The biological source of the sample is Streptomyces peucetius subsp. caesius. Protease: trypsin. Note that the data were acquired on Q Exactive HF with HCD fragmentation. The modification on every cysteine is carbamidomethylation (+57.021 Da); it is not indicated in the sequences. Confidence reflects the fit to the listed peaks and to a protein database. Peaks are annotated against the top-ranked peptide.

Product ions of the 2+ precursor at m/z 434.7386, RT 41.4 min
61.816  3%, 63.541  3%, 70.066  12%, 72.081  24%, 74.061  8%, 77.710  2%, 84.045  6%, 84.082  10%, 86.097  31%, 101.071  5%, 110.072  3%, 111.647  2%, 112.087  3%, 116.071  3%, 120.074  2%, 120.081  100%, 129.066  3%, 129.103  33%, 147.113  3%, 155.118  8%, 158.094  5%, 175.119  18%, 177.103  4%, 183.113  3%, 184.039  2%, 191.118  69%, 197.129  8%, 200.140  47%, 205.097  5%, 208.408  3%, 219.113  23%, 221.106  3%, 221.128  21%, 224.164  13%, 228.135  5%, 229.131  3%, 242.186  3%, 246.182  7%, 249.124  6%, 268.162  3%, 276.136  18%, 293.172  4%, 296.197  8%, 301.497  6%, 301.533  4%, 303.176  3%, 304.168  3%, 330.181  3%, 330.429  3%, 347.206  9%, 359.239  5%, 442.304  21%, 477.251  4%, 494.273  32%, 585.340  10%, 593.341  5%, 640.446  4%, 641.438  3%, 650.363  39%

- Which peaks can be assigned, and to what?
  y1+ +R 175.119 | y3+ +TA 347.206 | y4+ +F 494.273 | y5+ +V 593.341 | y6+ +G 650.363 | b2+ +AF 219.113 | b3+ +G 276.136 | y1-NH3+ 158.094 | y2-NH3+ 229.131 | y3-NH3+ 330.181 | y4-NH3+ 477.251 | a2+ 191.118 | int. FG-CO 177.103 | int. FG 205.097 | int. FT-CO 221.128 | int. FT 249.124 | int. FGV 304.168 | Imm-V 72.081 | Imm-T 74.061 | Imm-R-NH3 112.087 | Imm-F 120.081

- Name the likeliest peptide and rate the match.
  AFGVFTAR (prob. 0.99)

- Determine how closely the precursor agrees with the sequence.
  Calculated m/z: 434.7374; error: +2.7 ppm.

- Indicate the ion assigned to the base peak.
  m/z 120.081 = Imm-F; the immonium ion of phenylalanine.